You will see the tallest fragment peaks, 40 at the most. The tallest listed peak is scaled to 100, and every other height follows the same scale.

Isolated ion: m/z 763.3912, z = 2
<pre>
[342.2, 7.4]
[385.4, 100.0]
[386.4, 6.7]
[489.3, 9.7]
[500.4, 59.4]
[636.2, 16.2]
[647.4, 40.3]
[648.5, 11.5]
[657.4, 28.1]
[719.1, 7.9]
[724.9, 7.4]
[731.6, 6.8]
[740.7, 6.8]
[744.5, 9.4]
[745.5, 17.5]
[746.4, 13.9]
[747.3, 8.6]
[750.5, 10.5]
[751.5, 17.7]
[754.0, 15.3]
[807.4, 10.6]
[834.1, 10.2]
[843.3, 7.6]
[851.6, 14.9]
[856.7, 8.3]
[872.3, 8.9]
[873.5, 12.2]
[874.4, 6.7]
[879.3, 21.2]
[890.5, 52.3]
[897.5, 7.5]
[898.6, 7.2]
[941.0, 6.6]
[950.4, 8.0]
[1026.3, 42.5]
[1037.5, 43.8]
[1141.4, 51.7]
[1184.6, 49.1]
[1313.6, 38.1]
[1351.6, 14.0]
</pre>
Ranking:
1) VIEFFQDFDPLR - near certain, 99%
Mods: none | Error: +4.3 ppm | Backbone bonds with an ion: 8 of 11 | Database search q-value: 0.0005 | Order not fixed by the main ion series: V1-I2, Q6-D7, P10-L11
Fragment ions: 342.2 = b3; 385.4 = y3; 386.4 = y3 13C; 489.3 = b4; 500.4 = y4; 636.2 = b5; 647.4 = y5; 648.5 = y5 13C; 657.4 = y10++; 745.5 = y6-NH3; 872.3 = y7-H2O; 873.5 = y7-NH3; 874.4 = y7-NH3 13C; 879.3 = b7; 890.5 = y7; 1026.3 = b8; 1037.5 = y8; 1141.4 = b9; 1184.6 = y9; 1313.6 = y10; 1351.6 = b11

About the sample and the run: Source species: Magallana gigas. Conditions of this sample: material: gill mitochondria. Digestion: trypsin. The peptide ions were fragmented by CID. Fragment m/z values are accurate only to about 0.5.